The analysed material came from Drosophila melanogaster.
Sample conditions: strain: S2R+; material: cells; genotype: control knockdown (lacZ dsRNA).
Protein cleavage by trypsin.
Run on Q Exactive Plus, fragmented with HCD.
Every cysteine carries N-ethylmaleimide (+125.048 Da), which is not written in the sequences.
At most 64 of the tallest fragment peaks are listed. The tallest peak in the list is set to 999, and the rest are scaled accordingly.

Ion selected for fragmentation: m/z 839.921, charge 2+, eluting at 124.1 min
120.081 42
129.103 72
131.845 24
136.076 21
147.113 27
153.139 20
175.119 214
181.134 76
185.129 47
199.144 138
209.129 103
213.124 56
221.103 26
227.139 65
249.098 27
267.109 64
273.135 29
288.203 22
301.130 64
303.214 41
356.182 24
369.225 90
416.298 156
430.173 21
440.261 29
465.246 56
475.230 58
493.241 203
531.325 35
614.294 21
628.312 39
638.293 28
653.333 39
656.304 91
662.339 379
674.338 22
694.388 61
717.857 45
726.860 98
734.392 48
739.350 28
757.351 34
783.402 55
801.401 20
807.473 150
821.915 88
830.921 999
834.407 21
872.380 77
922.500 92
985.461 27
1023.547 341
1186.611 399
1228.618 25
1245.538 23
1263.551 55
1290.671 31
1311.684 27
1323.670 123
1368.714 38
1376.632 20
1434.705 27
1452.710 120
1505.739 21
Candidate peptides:
* (ac)-ALEHYTDLYDIKR (0.80)
Fragment annotation: 136.076 [imm Y], 175.119 [y1], 199.144 [a2], 209.129 [b2-H2O], 227.139 [b2], 249.098 [EH-H2O internal], 267.109 [EH internal], 273.135 [HY-CO internal], 301.130 [HY internal], 303.214 [y2], 356.182 [b3], 416.298 [y3], 430.173 [EHY internal], 465.246 [a4], 475.230 [b4-H2O], 493.241 [b4], 531.325 [y4], 628.312 [a5], 638.293 [b5-H2O], 653.333 [y10-H2O 2+], 656.304 [b5], 662.339 [y10 2+], 694.388 [y5], 717.857 [y11-H2O 2+], 726.860 [y11 2+], 757.351 [b6], 783.402 [y12 2+], 807.473 [y6], 830.921 [precursor-H2O 2+], 872.380 [b7], 922.500 [y7], 985.461 [b8], 1023.547 [y8], 1186.611 [y9], 1245.538 [b10-H2O], 1263.551 [b10], 1323.670 [y10], 1376.632 [b11], 1434.705 [y11-H2O], 1452.710 [y11]